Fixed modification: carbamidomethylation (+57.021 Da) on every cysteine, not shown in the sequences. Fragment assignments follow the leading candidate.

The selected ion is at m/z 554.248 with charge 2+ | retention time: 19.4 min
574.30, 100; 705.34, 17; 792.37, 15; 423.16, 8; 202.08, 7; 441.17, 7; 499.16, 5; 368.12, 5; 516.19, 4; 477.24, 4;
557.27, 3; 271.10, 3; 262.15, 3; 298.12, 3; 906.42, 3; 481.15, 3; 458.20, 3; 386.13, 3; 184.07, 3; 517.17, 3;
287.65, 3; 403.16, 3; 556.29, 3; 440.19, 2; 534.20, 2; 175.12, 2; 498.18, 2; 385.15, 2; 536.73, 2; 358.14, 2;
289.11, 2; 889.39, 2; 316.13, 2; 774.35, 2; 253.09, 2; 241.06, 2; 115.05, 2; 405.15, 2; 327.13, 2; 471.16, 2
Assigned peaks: 175.12: y1; 262.15: y2; 477.24: y4; 574.30: y5; 287.65: y5++; 705.34: y6; 792.37: y7; 906.42: y8; 115.05: b2; 202.08: b3; 316.13: b4; 403.16: b5; 534.20: b6; 556.29: y5-H2O; 557.27: y5-NH3; 774.35: y7-H2O; 889.39: y8-NH3; 184.07: b3-H2O; 298.12: b4-H2O; 386.13: b5-NH3; 516.19: b6-H2O; 517.17: b6-NH3; 271.10: int SNS-H2O; 289.11: int SNS
Suggested sequence: GGSNSMPSQSR
Reliability: confident
Chemical formula: C41H70N16O18S
Intensity explained: 80%
Backbone bonds with an ion: 8 of 10
Protein match: Protein Smaug homolog 2 (SAMD4B, Q5PRF9)
Protein positions: 624-634
Taxon: Homo sapiens
Observed mass: 1106.481 Da

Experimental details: The analysed material came from Homo sapiens. The method of fragmentation was HCD.